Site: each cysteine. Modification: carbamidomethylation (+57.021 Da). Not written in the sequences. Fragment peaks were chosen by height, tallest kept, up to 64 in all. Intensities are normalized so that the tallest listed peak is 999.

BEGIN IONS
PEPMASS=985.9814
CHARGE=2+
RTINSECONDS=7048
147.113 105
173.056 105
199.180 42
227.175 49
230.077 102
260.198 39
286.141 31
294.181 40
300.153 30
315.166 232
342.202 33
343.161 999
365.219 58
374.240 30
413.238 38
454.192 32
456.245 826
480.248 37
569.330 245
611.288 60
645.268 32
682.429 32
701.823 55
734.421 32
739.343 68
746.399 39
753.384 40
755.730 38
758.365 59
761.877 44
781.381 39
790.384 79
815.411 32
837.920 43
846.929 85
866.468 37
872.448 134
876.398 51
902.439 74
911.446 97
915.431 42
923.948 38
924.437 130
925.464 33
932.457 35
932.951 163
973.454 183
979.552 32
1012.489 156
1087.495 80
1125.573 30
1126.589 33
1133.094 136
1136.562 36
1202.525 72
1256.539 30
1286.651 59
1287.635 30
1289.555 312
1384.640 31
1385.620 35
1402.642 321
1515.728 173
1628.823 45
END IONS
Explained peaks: {"y1+ +K": 147.11, "y2+ +F": 294.18, "y3+ +A": 365.22, "y4+ +D": 480.25, "y5+ +M": 611.29, "y6+ +Q": 739.34, "y7+ +H": 876.40, "y8+ +P": 973.45, "y9+ +N": 1087.50, "y10+ +D": 1202.53, "y11+ +S": 1289.56, "y12+ +I": 1402.64, "y12++": 701.82, "y13+ +I": 1515.73, "y13++": 758.37, "b2+ +(+43.01)-AD": 230.08, "b3+ +L": 343.16, "b4+ +L": 456.25, "b5+ +I": 569.33, "y12-H2O+": 1384.64, "y12-NH3+": 1385.62, "b8-H2O+": 866.47, "a3+": 315.17, "int. LL-CO": 199.18, "int. LL": 227.18, "int. DLL": 342.20}
Putative peptide: (+43.01)-ADLLIISDNPHQMDAFK
Assignment confidence: 90%
Elemental formula: C86H135N23O28S
Theoretical neutral mass: 1969.9568 Da
Precursor mass error: -4.3 ppm
Explained intensity: 66%
Bond coverage: 15 of 16
Observed mass: 1969.948 Da
Residues the ladder does not order: A1-D2

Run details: Species: Nematostella vectensis. Cleaved with trypsin. Spectra were acquired by HCD fragmentation; the instrument was Q Exactive.